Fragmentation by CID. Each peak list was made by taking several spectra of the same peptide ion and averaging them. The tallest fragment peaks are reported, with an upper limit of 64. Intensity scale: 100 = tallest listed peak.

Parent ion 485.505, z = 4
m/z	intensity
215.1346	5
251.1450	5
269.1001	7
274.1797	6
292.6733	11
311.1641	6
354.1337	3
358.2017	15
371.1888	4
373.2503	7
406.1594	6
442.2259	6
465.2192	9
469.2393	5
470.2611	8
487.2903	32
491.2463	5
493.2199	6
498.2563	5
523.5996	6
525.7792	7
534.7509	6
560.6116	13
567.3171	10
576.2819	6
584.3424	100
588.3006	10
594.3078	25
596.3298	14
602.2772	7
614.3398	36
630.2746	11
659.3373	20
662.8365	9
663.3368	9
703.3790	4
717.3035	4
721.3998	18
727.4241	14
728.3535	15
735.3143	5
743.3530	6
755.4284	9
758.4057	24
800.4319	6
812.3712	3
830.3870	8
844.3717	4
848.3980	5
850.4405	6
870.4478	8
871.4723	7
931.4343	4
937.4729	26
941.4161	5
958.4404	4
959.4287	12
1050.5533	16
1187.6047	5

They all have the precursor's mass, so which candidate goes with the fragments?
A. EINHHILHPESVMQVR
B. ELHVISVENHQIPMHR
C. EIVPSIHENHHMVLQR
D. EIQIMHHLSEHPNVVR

Candidate D: EIQIMHHLSEHPNVVR. Ion types: b and y; matched: 2 for A, 0 for B, 0 for C and 18 for D.

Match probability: 0.99
Peak assignments: a2 = 215.13, internal HL = 251.15, internal MH = 269.10, y2 = 274.18, y5(2+) = 292.67, internal PNV = 311.16, internal SEH = 354.13, b3 = 371.19, y3 = 373.25, internal MHH = 406.16, y11(3+) = 442.23, y8(2+) = 469.24, y4-NH3 = 470.26, y4 = 487.29, y13(3+) = 523.60, y9(2+) = 525.78, y5-NH3 = 567.32, y5 = 584.34, y10(2+) = 594.31, y11(2+) = 662.84, y11(2+) isotope = 663.34, y6 = 721.40, y12(2+) = 728.35, y7 = 850.44, y8 = 937.47, y9 = 1050.55, y10 = 1187.60